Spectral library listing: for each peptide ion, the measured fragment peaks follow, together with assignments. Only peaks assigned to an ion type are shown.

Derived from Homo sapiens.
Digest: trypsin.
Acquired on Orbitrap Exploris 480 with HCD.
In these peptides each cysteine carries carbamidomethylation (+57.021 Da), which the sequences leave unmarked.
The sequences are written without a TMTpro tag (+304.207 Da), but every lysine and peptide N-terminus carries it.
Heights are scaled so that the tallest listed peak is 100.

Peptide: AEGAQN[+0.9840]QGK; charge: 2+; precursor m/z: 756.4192
305.214	76	cleaved tag
348.257	37	a1
376.251	90	b1
451.319	33	y1
477.299	24	a2
505.294	71	b2
508.341	69	y2
562.314	40	b3
605.358	24	a4
619.371	33	y3-NH3
633.352	58	b4
636.399	73	y3
733.416	13	y4-H2O
747.908	11	precursor-NH3^2+
751.427	38	y4
761.410	43	b5
862.460	13	y5-NH3
876.436	100	b6
879.484	25	y5
950.521	11	y6
1004.499	25	b7
1007.547	32	y7
1061.522	16	b8
1136.584	22	y8
P(correct): 99%